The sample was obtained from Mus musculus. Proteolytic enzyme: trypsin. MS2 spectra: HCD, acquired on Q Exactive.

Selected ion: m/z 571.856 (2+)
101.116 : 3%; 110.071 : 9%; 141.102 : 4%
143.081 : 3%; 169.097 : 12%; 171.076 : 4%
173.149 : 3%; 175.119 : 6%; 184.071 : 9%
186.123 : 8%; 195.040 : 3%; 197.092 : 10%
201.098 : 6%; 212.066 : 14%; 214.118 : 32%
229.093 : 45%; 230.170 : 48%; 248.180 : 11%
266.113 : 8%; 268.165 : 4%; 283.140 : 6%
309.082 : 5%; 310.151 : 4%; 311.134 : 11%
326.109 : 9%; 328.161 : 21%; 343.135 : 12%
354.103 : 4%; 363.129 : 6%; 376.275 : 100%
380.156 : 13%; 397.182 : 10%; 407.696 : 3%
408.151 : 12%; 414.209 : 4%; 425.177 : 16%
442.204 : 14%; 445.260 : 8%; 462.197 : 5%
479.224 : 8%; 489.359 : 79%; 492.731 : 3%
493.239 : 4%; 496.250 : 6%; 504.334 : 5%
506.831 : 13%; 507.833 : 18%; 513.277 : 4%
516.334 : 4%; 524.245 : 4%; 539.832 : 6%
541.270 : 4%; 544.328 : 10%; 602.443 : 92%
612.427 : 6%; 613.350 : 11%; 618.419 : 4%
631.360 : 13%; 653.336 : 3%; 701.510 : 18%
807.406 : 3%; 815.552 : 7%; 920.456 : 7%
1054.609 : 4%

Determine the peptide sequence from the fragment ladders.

For the precursor at m/z 571.856 in charge state 2+, the neutral mass is 1141.697 Da.

y ladder, starting at 19.018 for water plus a proton, read from the C-terminus:
y1 376.275: +357.257 = K(+229.16)
y2 489.359: +113.084 = L/I
y3 602.443: +113.084 = L/I
y4 701.510: +99.067 = V
y5 815.552: +114.042 = N
From the final y ion to the full peptide (MH+): 327.15 = an unassigned stretch

b series, N-terminal end first, starting from the mass of a proton (1.007):
b2 214.118: +213.111 = perhaps G + R, or N + V (order unknown)
b3 328.161: +114.043 = N
b4 442.204: +114.043 = N
b5 541.270: +99.066 = V
Interval from the last b ion to the full peptide (MH+ less H2O): 583.42 = an unassigned stretch

Sequence with mass gaps: [213.111]NNVLLK(tmt). Read L as L or I.

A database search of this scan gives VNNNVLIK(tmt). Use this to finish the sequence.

213.111 Da is VN, whose residues add up to 213.111.
Whole peptide: calculated 1141.702 Da, measured 1141.697.

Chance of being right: 99%
Peak annotations:
y1+: 376.275
y3+: 602.443
y2+: 489.359
intact tag: 230.170
internal NN: 229.093
b2+: 214.118
b3+: 328.161
y4+: 701.510
b4-NH3+: 425.177
b4+: 442.204
internal NNN: 343.135
b3-NH3+: 311.134
b2-NH3+: 197.092
a2+: 186.123
y5+: 815.552
internal NN-CO: 201.098
a5+: 513.277
b5-NH3+: 524.245
b3-H2O+: 310.151
b5+: 541.270
a4+: 414.209